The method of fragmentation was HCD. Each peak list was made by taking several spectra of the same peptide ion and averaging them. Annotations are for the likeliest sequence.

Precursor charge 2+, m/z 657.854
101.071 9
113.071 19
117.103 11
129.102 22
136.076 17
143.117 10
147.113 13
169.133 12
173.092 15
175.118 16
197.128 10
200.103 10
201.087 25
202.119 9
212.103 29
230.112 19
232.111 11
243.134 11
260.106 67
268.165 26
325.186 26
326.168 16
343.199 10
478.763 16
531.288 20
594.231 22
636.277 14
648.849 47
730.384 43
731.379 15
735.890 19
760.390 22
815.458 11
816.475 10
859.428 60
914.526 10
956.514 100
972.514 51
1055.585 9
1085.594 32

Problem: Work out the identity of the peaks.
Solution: y1 = 175.118 | y5 = 531.288 | y7 = 730.384 | y8 = 859.428 | y9 = 972.514 | y10 = 1085.594 | b2 = 230.112 | b3 = 343.199 | b2-H2O = 212.103 | b3-H2O = 325.186 | b3-NH3 = 326.168 | a1 = 101.071 | a2 = 202.119 | precursor-H2O++ = 648.849 | int EA-CO = 173.092 | int AQ = 200.103 | int EA = 201.087 | int LE = 243.134 | y7 M+1 = 731.379

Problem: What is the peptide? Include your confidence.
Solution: QTILEAQGEVAR (0.99)

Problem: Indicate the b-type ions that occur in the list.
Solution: b2 and b3.

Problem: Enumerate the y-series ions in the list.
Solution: y1, y5, y7, y8, y9 and y10.